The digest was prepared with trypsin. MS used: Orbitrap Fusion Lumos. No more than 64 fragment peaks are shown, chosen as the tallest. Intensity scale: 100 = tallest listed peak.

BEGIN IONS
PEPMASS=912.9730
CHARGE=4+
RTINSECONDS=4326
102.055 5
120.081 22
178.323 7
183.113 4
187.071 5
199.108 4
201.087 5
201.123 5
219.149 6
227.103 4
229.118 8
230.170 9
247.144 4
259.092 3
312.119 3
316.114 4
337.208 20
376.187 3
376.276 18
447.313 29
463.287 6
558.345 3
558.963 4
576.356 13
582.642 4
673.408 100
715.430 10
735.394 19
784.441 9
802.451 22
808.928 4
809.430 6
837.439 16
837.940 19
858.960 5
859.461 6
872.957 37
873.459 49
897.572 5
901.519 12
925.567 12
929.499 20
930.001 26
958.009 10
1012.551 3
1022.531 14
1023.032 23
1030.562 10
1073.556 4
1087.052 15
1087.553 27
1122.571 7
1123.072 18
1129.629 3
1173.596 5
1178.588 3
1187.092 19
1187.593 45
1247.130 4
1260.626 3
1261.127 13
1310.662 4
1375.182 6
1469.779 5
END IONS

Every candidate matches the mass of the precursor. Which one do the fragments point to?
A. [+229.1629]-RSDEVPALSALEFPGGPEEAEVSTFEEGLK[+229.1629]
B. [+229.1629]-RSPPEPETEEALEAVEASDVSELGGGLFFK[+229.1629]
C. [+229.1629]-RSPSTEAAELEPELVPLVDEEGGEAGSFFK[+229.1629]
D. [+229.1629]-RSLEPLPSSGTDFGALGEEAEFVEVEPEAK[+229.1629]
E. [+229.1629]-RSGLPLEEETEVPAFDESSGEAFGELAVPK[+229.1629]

[+229.1629]-RSLEPLPSSGTDFGALGEEAEFVEVEPEAK[+229.1629], listed as D.

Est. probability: 0.99
Fragment ions:
376.276: y1
447.313: y2
576.356: y3
673.408: y4
337.208: y4^2
802.451: y5
901.519: y6
1030.562: y7
1129.629: y8
715.430: b4
925.567: b6
463.287: b6^2
1469.779: b12
735.394: b12^2
808.928: b13^2
837.439: b14^2
872.957: b15^2
929.499: b16^2
958.009: b17^2
1022.531: b18^2
1087.052: b19^2
1122.571: b20^2
1187.092: b21^2
1260.626: b22^2
558.345: y3-18
784.441: y5-18
1012.551: y7-18
1178.588: b21-17^2
897.572: a6
183.113: int(SL-18)
187.071: int(GE)
199.108: int(EP-28)
201.087: int(EA)
201.123: int(SL)
219.149: int(FV-28)
227.103: int(EP)
229.118: int(VE)
247.144: int(FV)
259.092: int(EE)
316.114: int(GEE)
376.187: int(EFV)
102.055: imm E
120.081: imm F
230.170: whole tag
809.430: b13^2 iso1
837.940: b14^2 iso1
873.459: b15^2 iso1
930.001: b16^2 iso1
1023.032: b18^2 iso1
1087.553: b19^2 iso1
1123.072: b20^2 iso1
1187.593: b21^2 iso1